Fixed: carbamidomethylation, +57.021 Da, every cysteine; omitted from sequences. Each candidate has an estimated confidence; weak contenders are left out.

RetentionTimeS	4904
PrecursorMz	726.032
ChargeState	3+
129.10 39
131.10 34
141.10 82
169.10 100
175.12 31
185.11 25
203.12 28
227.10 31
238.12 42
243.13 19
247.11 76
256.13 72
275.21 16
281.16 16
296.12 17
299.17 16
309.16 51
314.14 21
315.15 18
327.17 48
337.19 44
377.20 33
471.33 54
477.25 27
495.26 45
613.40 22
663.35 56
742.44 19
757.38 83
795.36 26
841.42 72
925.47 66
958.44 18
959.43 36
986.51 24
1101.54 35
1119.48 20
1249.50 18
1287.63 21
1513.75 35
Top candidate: PASAPAPAPESVDDEEAAPVKK
Match confidence: very high
Competing matches: -
Mods: none | Matched intensity: 74% | Bonds covered: 12 of 21 | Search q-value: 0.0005 | Precursor neutral mass: 2175.074 Da
Assignments: 169.10 [b2+]; 757.38 [y14++]; 141.10 [a2+]; 841.42 [y16++]; 256.13 [b3+]; 925.47 [y18++]; 663.35 [b8+]; 471.33 [y4+]; 309.16 [b4-H2O+]; 327.17 [b4+]; 495.26 [b6+]; 337.19 [int. APAP]; 238.12 [b3-H2O+]; 129.10 [y1-H2O+]; 1513.75 [y14+]; 1101.54 [y10+]; 227.10 [int. PE]; 477.25 [b6-H2O+]; 986.51 [y9+]; 613.40 [y6+]; 1287.63 [y12+]; 314.14 [int. PES]; 742.44 [y7+]; 296.12 [int. PES-H2O]; 299.17 [a4+]; 275.21 [y2+]

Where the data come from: The analysed material came from Physcomitrium patens. Recorded for this sample: material: protonema; treatment: high light; time: 1 h; mixed genotypes: wild type background (plastid roGFP2 sensor line) and gr1 knockout. The protease here was trypsin. MS instrument: Q Exactive | fragmentation: HCD.